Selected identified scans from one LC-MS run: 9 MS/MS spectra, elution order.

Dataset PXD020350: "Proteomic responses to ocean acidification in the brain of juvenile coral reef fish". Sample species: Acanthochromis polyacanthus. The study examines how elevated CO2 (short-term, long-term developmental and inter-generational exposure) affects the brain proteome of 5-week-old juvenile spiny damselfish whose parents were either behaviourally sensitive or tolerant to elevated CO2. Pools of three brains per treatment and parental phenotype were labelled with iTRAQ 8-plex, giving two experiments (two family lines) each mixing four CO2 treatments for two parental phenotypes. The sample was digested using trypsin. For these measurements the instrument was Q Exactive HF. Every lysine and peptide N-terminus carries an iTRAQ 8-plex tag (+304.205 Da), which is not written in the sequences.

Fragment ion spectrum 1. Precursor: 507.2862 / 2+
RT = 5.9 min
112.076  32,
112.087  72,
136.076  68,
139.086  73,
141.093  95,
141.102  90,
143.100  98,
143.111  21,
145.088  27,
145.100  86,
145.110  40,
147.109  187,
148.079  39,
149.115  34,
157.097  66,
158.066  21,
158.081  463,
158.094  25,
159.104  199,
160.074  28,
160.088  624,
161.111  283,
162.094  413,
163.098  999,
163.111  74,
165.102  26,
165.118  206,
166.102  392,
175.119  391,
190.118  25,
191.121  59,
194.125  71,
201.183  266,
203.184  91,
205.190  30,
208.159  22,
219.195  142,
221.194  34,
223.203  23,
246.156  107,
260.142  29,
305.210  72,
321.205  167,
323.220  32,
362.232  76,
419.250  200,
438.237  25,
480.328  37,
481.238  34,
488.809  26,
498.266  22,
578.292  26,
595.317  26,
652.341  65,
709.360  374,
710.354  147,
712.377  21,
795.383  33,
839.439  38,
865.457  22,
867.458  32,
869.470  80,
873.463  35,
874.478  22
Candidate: GGPPPER
Assignment confidence: highly likely
Explained intensity: 13%; Measured neutral mass: 1012.558 Da
Annotation: 112.087 (imm R-NH3); 158.094 (y1-NH3); 175.119 (y1); 305.210 (tag ion); 362.232 (b1); 419.250 (b2); 481.238 (y4-NH3); 498.266 (y4); 578.292 (y5-NH3); 595.317 (y5); 652.341 (y6)

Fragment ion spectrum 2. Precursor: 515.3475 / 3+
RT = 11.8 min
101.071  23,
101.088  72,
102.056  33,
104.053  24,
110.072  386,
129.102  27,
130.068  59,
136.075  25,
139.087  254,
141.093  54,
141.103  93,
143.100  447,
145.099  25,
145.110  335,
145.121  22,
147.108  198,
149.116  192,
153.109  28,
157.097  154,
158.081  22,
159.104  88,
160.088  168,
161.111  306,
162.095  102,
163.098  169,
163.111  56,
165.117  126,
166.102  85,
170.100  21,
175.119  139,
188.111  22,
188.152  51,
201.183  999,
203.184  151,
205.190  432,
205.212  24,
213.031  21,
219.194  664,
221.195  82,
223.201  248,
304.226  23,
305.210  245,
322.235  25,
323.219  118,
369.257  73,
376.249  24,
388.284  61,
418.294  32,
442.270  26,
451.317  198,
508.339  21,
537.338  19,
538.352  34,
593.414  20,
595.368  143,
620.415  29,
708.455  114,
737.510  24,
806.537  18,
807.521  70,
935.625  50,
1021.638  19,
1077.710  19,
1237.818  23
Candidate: KVLAVIHR
Assignment confidence: highly likely
Explained intensity: 12%; Measured neutral mass: 1543.021 Da
Annotation: 110.072 (imm H); 175.119 (y1); 369.257 (b1++); 595.368 (y5); 708.455 (y6); 737.510 (b1); 807.521 (y7)

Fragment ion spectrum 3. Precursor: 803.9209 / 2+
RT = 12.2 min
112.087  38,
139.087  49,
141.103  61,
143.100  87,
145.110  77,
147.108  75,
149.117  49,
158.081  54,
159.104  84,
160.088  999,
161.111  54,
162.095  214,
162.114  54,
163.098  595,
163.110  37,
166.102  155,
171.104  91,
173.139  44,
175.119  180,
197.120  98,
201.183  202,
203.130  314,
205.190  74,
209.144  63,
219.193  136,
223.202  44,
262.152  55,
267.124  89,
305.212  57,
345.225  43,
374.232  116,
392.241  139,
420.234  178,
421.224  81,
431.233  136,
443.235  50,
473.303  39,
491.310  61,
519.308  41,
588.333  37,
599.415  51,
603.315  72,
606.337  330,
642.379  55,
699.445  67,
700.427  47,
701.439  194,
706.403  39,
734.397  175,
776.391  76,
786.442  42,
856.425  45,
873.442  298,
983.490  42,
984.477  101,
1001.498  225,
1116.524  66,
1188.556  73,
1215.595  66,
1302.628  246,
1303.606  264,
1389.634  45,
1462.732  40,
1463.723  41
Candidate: SVDQPPGSVSSSR
Assignment confidence: almost certain
Explained intensity: 27%; Measured neutral mass: 1605.827 Da
Annotation: 112.087 (imm R-NH3); 175.119 (y1); 262.152 (y2); 305.212 (tag ion); 392.241 (b1); 473.303 (b2-H2O); 491.310 (b2); 588.333 (b3-H2O); 606.337 (b3); 706.403 (a4); 734.397 (b4); 776.391 (y8); 856.425 (y9-NH3); 873.442 (y9); 983.490 (y10-H2O); 984.477 (y10-NH3); 1001.498 (y10); 1116.524 (y11); 1215.595 (y12)

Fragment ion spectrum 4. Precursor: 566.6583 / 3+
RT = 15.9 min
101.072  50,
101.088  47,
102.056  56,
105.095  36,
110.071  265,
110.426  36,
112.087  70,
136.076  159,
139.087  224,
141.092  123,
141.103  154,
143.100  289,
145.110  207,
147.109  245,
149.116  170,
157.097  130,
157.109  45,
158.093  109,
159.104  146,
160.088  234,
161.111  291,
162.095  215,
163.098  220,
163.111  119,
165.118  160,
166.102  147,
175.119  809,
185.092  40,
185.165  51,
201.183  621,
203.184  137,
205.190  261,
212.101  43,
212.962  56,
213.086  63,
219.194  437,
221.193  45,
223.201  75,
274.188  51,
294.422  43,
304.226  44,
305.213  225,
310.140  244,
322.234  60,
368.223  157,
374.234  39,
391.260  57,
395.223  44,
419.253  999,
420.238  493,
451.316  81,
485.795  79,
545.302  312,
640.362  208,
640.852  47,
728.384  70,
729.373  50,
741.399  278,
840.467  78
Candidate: NPPDIVGRPSSVR
Assignment confidence: highly likely
Explained intensity: 40%; Measured neutral mass: 1696.953 Da
Annotation: 112.087 (imm R-NH3); 157.109 (y1-H2O); 158.093 (y1-NH3); 175.119 (y1); 274.188 (y2); 305.213 (tag ion); 310.140 (internal-PPD); 391.260 (a1); 419.253 (b1); 420.238 (y8-H2O++); 485.795 (y9++); 545.302 (y5); 640.362 (y12++); 728.384 (b4); 741.399 (y7-NH3); 840.467 (y8-NH3)

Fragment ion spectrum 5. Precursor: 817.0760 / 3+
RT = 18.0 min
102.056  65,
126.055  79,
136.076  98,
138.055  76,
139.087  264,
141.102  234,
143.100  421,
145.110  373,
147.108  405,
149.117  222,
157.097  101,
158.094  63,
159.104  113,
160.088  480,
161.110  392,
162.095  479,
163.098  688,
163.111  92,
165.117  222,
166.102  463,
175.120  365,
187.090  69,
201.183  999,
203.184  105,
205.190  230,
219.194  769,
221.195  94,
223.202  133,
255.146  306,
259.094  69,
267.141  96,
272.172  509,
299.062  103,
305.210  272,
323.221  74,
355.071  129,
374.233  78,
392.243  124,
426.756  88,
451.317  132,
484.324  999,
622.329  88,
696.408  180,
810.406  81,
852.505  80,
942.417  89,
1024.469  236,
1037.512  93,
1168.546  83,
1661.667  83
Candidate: STESEADSGVQSDRPDLVPR
Assignment confidence: highly likely
Explained intensity: 29%; Measured neutral mass: 2448.206 Da
Annotation: 102.056 (imm E); 158.094 (y1-NH3); 175.120 (y1); 255.146 (y2-NH3); 272.172 (y2); 305.210 (tag ion); 392.243 (b1); 426.756 (y7++); 484.324 (y4); 622.329 (b3); 696.408 (y6); 852.505 (y7); 1024.469 (b7); 1168.546 (b9)

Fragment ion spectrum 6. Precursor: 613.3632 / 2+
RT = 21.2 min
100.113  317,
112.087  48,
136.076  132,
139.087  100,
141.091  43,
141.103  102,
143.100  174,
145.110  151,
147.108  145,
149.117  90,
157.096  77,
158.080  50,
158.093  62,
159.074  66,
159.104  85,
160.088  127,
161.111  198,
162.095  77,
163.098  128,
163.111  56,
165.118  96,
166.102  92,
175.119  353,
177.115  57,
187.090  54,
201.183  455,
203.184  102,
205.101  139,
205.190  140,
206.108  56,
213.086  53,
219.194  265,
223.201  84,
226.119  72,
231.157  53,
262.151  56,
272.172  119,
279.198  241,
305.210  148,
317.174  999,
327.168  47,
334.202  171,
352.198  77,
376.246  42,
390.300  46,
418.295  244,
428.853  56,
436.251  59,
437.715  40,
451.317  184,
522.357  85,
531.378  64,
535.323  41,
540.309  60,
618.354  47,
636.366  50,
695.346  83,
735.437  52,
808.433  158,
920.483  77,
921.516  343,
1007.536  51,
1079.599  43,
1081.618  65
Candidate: LLTYNAAR
Assignment confidence: highly likely
Explained intensity: 17%; Measured neutral mass: 1224.712 Da
Annotation: 112.087 (imm R-NH3); 136.076 (imm Y); 158.093 (y1-NH3); 175.119 (y1); 305.210 (tag ion); 390.300 (a1); 418.295 (b1); 531.378 (b2); 695.346 (y6); 808.433 (y7)

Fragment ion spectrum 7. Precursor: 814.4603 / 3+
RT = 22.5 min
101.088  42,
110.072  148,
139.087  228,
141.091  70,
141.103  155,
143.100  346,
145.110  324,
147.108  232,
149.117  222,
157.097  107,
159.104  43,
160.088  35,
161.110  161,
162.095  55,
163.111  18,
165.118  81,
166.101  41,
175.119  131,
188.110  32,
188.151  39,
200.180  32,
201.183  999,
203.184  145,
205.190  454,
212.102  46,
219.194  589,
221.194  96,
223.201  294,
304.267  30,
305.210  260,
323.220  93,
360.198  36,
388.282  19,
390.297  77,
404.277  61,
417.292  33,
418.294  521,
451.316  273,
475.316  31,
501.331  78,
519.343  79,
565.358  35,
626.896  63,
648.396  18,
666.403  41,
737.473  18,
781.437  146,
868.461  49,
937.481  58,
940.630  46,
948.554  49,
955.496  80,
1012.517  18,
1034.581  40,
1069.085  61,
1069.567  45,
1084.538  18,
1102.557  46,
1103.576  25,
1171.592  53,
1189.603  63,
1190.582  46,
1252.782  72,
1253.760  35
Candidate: LTFDSSFSPNTGKK
Assignment confidence: almost certain
Explained intensity: 26%; Measured neutral mass: 2440.359 Da
Annotation: 305.210 (tag ion); 390.297 (a1); 418.294 (b1); 451.316 (y1); 501.331 (b2-H2O); 519.343 (b2); 626.896 (y6++); 648.396 (b3-H2O); 666.403 (b3); 781.437 (b4); 868.461 (b5); 937.481 (b6-H2O); 940.630 (y3); 955.496 (b6); 1084.538 (b7-H2O); 1102.557 (b7); 1171.592 (b8-H2O); 1189.603 (b8); 1252.782 (y6)

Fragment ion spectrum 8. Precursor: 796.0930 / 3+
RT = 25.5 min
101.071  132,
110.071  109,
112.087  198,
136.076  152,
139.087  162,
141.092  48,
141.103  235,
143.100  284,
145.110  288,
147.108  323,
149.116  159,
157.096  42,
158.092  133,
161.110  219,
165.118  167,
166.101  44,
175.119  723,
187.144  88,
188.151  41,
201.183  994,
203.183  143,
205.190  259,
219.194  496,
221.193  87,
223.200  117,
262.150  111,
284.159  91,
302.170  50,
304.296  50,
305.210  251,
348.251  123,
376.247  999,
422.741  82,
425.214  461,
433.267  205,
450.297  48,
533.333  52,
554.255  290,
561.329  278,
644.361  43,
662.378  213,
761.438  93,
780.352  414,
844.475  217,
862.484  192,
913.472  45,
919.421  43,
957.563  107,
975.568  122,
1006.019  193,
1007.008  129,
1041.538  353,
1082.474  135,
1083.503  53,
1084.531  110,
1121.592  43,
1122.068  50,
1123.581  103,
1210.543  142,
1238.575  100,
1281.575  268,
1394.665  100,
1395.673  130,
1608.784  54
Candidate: AGQTVTIIAQYRPEEYSR
Assignment confidence: almost certain
Explained intensity: 55%; Measured neutral mass: 2385.257 Da
Annotation: 101.071 (imm Q); 112.087 (imm R-NH3); 136.076 (imm Y); 158.092 (y1-NH3); 175.119 (y1); 262.150 (y2); 284.159 (internal-TVT-H2O); 302.170 (internal-TVT); 305.210 (tag ion); 348.251 (a1); 376.247 (b1); 425.214 (y3); 433.267 (b2); 533.333 (a3); 554.255 (y4); 561.329 (b3); 644.361 (b4-H2O); 662.378 (b4); 761.438 (b5); 780.352 (y6); 844.475 (b6-H2O); 862.484 (b6); 913.472 (y15++); 919.421 (y7-NH3); 957.563 (b7-H2O); 975.568 (b7); 1006.019 (y17++); 1082.474 (y8-NH3); 1210.543 (y9-NH3); 1281.575 (y10-NH3); 1394.665 (y11-NH3); 1395.673 (y11-NH3 M+1); 1608.784 (y13-NH3)

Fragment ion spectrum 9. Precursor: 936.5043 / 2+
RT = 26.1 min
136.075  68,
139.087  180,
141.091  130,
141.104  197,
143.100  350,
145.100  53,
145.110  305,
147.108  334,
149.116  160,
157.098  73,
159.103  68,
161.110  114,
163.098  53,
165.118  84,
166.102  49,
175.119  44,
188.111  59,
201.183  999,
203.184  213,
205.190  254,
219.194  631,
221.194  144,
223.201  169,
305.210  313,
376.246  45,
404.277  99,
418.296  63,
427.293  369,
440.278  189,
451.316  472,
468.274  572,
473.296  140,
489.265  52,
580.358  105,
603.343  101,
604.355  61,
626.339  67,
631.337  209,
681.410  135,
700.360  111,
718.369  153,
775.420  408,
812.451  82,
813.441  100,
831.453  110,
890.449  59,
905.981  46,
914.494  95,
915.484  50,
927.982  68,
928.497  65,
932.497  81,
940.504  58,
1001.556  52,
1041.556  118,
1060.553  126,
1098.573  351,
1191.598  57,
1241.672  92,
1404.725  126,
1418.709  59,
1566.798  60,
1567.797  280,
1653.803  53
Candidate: YYSLTQMTEK
Assignment confidence: almost certain
Explained intensity: 33%; Measured neutral mass: 1870.994 Da
Annotation: 136.075 (imm Y); 305.210 (tag ion); 440.278 (a1); 451.316 (y1); 468.274 (b1); 580.358 (y2); 603.343 (a2); 631.337 (b2); 681.410 (y3); 700.360 (b3-H2O); 718.369 (b3); 812.451 (y4); 813.441 (b4-H2O); 831.453 (b4); 914.494 (b5-H2O); 927.982 (p-NH3++); 932.497 (b5); 940.504 (y5); 1041.556 (y6); 1060.553 (b6); 1191.598 (b7); 1241.672 (y8); 1404.725 (y9)